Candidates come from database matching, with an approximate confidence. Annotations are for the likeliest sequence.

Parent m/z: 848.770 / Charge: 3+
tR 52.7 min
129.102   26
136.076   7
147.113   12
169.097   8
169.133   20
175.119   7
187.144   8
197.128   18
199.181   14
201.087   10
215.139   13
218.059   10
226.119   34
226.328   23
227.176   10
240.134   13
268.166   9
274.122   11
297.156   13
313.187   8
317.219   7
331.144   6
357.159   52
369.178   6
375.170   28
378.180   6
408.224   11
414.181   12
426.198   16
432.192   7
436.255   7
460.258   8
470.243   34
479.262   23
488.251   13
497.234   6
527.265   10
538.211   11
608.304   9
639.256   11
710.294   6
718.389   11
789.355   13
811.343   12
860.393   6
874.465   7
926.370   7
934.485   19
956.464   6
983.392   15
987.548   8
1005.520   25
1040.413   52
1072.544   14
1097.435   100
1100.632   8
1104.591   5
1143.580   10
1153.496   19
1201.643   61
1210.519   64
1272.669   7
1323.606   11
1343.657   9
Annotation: y1 (147.11), y3 (317.22), y9 (934.49), y10 (1005.52), y11 (1104.59), y12 (1201.64), y13 (1272.67), b2 (169.10), b3 (240.13), b5 (408.22), b6 (479.26), b9 (718.39), b12 (1072.54), b13 (1143.58), b15 (1343.66), y1-H2O (129.10), APV internal (268.17), PQA internal (297.16), PAAE internal (369.18), AEPQ internal (426.20), PQAEA internal (497.23)
Plausible peptides:
- APAPAAPAAEPQAEAPVASSEQSVAVK	99%
Molecular formula: C110H178N30O39
Calculated mass: 2543.2867 Da
Cleavages seen: 14 of 26
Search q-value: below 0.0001
From protein: Brain acid soluble protein 1 (Basp1, Q05175)
Species: Rattus norvegicus
Precursor neutral mass: 2543.288 Da

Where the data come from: Source species: Rattus norvegicus. enzyme=trypsin. Run on Orbitrap Exploris 480.